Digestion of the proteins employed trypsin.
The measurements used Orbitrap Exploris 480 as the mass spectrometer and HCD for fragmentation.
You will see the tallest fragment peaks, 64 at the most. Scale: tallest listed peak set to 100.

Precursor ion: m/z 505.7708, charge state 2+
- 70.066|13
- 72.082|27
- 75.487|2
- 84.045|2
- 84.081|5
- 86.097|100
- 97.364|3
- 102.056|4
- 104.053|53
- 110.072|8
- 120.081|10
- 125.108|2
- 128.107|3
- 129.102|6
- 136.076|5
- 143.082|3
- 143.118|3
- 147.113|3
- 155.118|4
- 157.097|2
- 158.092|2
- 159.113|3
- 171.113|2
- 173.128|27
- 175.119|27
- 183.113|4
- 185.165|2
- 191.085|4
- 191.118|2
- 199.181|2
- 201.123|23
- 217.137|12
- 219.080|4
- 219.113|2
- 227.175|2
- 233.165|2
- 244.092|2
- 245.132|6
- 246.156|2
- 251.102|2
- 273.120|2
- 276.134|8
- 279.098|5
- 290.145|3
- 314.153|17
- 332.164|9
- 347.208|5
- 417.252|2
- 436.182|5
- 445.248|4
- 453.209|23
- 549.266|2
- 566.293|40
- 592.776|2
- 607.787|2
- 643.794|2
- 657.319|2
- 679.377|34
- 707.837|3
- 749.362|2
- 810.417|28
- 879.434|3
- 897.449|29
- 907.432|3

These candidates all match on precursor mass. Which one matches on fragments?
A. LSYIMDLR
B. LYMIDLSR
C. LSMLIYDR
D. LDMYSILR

C. Count of matched b and y ions: 4 for A, 2 for B, 10 for C and 2 for D.

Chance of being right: 99%
Fragment ions: 86.097: imm L/I | 104.053: imm M | 566.293: y4 | 679.377: y5 | 897.449: y7 | 810.417: y6 | 173.128: a2 | 175.119: y1 | 201.123: b2 | 453.209: y3 | 314.153: b3-H2O | 217.137: int ML-CO | 332.164: b3 | 245.132: int ML | 279.098: int YD | 436.182: y3-NH3 | 136.076: imm Y | 183.113: b2-H2O | 191.085: int SM-CO | 219.080: int SM | 445.248: b4 | 290.145: y2 | 879.434: y7-H2O | 417.252: a4 | 199.181: int LI-CO | 227.175: int LI | 251.102: int YD-CO | 158.092: y1-NH3 | 273.120: y2-NH3 | 549.266: y4-NH3